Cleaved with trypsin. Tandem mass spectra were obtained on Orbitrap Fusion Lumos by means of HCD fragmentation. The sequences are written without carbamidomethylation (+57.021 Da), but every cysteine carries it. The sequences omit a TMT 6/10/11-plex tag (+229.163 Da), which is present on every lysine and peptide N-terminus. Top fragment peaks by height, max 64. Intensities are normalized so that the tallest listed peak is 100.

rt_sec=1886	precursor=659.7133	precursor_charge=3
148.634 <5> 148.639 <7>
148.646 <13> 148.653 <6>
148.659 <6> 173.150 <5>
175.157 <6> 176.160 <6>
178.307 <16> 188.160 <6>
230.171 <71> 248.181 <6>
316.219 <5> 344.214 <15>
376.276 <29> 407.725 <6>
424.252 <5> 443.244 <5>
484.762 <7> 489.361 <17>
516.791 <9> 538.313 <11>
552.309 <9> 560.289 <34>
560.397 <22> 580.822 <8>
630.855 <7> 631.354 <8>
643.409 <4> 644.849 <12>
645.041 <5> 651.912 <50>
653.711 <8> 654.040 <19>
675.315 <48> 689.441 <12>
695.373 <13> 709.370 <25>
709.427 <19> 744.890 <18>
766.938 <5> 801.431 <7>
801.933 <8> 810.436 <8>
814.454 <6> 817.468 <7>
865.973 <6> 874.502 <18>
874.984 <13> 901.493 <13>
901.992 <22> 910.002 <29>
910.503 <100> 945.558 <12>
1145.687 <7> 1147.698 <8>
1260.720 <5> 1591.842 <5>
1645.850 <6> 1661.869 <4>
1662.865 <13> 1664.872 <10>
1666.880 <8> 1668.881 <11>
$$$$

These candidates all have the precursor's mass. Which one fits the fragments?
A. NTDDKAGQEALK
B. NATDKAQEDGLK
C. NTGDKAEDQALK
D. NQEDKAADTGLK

The answer is A, NTDDKAGQEALK.

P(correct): 99%
Peak identities: y1 376.276, y2 489.361, y3 560.397, y4 689.441, y7 945.558, y8 2+ 651.912, y9 2+ 709.427, y10 2+ 766.938, y11 2+ 817.468, b1 344.214, b3 560.289, b4 675.315, b5 2+ 516.791, b6 2+ 552.309, b7 2+ 580.822, b8 2+ 644.849, b9 2+ 709.370, b10 2+ 744.890, b11 2+ 801.431, a1 316.219, prec-H2O 3+ 653.711, prec-NH3 3+ 654.040, tag ion 230.171, b11 2+ M+1 801.933